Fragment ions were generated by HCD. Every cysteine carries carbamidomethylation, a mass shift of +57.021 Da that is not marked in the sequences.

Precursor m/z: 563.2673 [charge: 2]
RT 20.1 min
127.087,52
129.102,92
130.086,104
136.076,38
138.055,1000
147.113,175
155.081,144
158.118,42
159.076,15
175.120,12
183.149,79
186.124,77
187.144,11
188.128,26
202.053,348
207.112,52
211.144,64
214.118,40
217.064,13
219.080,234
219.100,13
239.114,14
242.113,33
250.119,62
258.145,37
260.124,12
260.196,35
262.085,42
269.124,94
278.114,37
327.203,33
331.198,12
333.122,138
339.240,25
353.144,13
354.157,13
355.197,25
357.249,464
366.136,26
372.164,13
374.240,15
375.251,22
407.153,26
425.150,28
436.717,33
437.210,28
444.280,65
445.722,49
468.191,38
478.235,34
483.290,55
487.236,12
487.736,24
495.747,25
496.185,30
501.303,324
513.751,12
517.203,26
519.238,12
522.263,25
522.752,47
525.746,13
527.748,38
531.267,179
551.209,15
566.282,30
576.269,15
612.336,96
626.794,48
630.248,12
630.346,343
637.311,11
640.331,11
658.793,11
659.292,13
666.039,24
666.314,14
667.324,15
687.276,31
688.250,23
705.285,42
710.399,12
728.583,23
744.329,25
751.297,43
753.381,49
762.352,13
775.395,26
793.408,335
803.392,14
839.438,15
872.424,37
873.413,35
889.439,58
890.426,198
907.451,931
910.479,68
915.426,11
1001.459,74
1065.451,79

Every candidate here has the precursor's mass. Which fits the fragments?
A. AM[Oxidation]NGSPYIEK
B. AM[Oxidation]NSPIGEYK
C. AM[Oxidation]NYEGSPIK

AM[Oxidation]NYEGSPIK, choice C. Compare the matched b and y ions: 6 for A, 7 for B and 12 for C.

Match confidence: secure, 99%
Peak annotations: 129.102 (y_1-H2O) | 130.086 (y_1-NH3) | 136.076 (immonium Y) | 147.113 (y_1) | 155.081 (b_2-CH4SO) | 183.149 (internal-PI-CO) | 211.144 (internal-PI) | 219.080 (b_2) | 242.113 (internal-GSP) | 250.119 (internal-NY-CO) | 260.196 (y_2) | 262.085 (internal-M[Oxidation]N) | 269.124 (b_3-CH4SO) | 278.114 (internal-NY) | 333.122 (b_3) | 339.240 (y_3-H2O) | 355.197 (internal-GSPI) | 357.249 (y_3) | 407.153 (internal-NYE) | 425.150 (internal-M[Oxidation]NY) | 444.280 (y_4) | 468.191 (a_4) | 483.290 (y_5-H2O) | 495.747 (y_9-CH4SO 2+) | 496.185 (b_4) | 501.303 (y_5) | 519.238 (y_9-NH3 2+) | 527.748 (y_9 2+) | 531.267 (precursor-CH4SO 2+) | 612.336 (y_6-H2O) | 630.346 (y_6) | 705.285 (b_7-CH4SO) | 775.395 (y_7-H2O) | 793.408 (y_7) | 889.439 (y_8-H2O) | 890.426 (y_8-NH3) | 907.451 (y_8)